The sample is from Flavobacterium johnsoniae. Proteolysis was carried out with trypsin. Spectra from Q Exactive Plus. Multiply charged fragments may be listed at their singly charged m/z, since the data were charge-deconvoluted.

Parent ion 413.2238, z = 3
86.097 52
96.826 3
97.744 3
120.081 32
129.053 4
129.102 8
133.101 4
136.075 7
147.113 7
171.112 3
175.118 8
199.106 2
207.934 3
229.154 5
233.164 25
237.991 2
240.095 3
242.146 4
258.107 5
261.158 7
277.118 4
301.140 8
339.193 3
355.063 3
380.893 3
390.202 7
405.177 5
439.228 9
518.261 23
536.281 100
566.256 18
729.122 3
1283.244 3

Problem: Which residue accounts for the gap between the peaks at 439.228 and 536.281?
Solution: It works out to 97.053, which fits proline (P) (residue mass 97.053).

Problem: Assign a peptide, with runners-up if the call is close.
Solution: LFEQLAPTYR
Match confidence: 99%
Alternative assignments: none found

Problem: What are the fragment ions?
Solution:
536.281 y_4
86.097 imm. L/I
120.081 imm. F
233.164 a_2
518.261 b_4
439.228 y_3
175.118 y_1
390.202 b_3
261.158 b_2
136.075 imm. Y
405.177 internal-FEQ
258.107 internal-EQ
277.118 internal-FE
240.095 internal-EQ-H2O
171.112 internal-PT-CO
199.106 internal-PT